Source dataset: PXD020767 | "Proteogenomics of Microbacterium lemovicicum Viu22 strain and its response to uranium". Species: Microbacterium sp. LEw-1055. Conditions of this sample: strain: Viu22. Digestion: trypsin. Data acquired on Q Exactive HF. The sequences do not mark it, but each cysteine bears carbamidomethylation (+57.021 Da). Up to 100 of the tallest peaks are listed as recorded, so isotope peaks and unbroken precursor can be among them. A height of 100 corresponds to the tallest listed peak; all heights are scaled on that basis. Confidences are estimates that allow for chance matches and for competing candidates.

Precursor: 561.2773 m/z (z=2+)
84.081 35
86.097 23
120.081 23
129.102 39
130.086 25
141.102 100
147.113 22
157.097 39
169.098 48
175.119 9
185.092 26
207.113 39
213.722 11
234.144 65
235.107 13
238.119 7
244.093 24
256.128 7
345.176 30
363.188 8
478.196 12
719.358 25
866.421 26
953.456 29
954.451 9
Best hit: APSFDQLESK
Probability correct: 99%
Lower-ranked matches: none
Elemental formula: C49H76N12O18
Theoretical neutral mass: 1120.5401 Da
Mass error: -0.0 ppm
Intensity explained: 96%
Cleavages seen: 6 of 9
Precursor neutral mass: 1120.540 Da
Stretches of unproven order: A1-P2, D5-L7
Assigned peaks: {"84.081": "imm. K-NH3", "86.097": "imm. L/I", "120.081": "imm. F", "129.102": "y1-H2O", "130.086": "y1-NH3", "141.102": "a2", "147.113": "y1", "157.097": "int PS-CO", "169.098": "b2", "185.092": "int PS", "207.113": "int SF-CO", "234.144": "y2", "235.107": "int SF", "238.119": "b3-H2O", "244.093": "int DQ", "256.128": "b3", "345.176": "y3-H2O", "363.188": "y3", "478.196": "int SFDQ", "719.358": "y6", "866.421": "y7", "953.456": "y8"}